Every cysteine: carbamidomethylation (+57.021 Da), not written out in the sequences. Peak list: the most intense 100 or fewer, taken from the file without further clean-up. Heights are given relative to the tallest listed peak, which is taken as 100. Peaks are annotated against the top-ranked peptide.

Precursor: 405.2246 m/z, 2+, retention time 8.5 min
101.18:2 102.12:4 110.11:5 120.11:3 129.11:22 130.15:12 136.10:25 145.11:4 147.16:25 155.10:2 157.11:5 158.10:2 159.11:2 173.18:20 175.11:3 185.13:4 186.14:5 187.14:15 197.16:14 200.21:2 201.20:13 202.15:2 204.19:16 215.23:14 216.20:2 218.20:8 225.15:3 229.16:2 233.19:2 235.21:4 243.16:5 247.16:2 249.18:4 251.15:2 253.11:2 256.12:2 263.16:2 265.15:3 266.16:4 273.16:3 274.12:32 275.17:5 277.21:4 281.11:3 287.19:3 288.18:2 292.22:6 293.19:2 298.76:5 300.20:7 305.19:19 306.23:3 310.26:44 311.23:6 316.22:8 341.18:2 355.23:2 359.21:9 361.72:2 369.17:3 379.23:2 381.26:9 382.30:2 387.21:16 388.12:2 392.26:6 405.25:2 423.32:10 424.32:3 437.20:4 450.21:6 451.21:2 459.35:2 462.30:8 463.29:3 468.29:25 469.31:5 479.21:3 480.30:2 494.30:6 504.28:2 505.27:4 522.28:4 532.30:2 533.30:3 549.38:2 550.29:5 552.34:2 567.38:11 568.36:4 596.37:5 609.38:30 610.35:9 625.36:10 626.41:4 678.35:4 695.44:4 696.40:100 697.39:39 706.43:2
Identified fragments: 147.16: y1 +K | 218.20: y2 +A | 381.26: y3 +Y | 494.30: y4 +I | 609.38: y5 +D | 305.19: y5^2+ | 696.40: y6 +S | 201.20: b2 +IS | 316.22: b3 +D | 129.11: y1-H2O | 200.21: y2-H2O | 678.35: y6-H2O | 173.18: a2 | 136.10: imm Y | 382.30: y3 13C | 610.35: y5 13C | 697.39: y6 13C
Ranked matches:
#1 ISDIYAK - 65%
#2 ISGEIYK - 25%
#3 ELVYTGK - 5%

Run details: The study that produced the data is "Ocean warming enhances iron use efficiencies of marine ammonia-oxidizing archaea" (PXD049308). The analysed material came from Nitrosopumilus maritimus SCM1. Recorded for this sample: strain: SCM1; material: whole cells; medium: trace metal clean medium with 1 mM ammonia. The digestion used trypsin. Note that the instrument was Orbitrap Fusion. Low-resolution MS/MS; allow 0.5 m/z on fragment masses.